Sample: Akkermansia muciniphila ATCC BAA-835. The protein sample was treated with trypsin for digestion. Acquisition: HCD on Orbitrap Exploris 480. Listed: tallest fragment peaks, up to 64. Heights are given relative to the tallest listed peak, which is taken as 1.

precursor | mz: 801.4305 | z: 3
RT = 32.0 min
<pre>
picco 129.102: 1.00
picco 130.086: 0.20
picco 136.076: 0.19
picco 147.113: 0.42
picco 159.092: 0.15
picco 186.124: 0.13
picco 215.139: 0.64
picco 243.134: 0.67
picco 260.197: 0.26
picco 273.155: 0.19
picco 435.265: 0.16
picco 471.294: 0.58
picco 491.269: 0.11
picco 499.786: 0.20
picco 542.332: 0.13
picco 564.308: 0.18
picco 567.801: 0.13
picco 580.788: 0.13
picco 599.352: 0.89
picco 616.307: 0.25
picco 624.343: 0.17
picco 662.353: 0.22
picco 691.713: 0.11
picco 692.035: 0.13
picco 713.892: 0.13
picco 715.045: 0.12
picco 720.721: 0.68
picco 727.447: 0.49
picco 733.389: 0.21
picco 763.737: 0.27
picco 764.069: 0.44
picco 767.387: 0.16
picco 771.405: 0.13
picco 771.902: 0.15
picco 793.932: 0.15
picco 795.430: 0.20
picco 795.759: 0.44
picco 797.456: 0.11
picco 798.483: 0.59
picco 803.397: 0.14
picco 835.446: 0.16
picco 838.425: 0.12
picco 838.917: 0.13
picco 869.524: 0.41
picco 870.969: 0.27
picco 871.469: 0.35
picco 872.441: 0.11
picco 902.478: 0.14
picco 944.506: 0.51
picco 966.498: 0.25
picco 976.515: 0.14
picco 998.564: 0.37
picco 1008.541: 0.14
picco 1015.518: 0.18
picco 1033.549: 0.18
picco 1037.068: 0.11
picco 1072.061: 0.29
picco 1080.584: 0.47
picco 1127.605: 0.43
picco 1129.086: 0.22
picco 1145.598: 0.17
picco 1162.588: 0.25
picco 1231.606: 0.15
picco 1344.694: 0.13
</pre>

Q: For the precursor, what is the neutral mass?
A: The m/z less the proton mass (1.00728), all multiplied by 3, is 2401.270 Da.

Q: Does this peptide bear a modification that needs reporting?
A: No reportable modification.

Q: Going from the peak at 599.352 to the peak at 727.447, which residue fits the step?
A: Spacing 128.095 -> lysine (K), residue mass 128.095.

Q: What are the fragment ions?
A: 147.11 = y1+, 260.20 = y2+, 471.29 = y4+, 542.33 = y5+, 599.35 = y6+, 727.45 = y7+, 798.48 = y8+, 869.52 = y9+, 435.27 = y9++, 998.56 = y10+, 499.79 = y10++, 1127.61 = y11+, 564.31 = y11++, 713.89 = y13++, 771.41 = y14++, 835.45 = y15++, 870.97 = y16++, 944.51 = y17++, 1008.54 = y18++, 1037.07 = y19++, 691.71 = y19+++, 1080.58 = y20++, 720.72 = y20+++, 763.74 = y21+++, 243.13 = b2+, 662.35 = b6+, 733.39 = b7+, 976.52 = b9+, 1162.59 = b10+, 767.39 = b13++, 838.43 = b15++, 902.48 = b16++, 966.50 = b18++, 1072.06 = b20++, 129.10 = y1-H2O+, 130.09 = y1-NH3+, 491.27 = y10-NH3++, 215.14 = a2+, 795.43 = parent-H2O+++, 795.76 = parent-NH3+++, 186.12 = int. GK, 273.16 = int. SGK, 159.09 = imm(W), 764.07 = y21+++ M+1, 771.90 = y14++ M+1, 871.47 = y16++ M+1

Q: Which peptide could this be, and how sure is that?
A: IESGKFAKDWLEEAAKGAPNLK
Confidence in the match: confident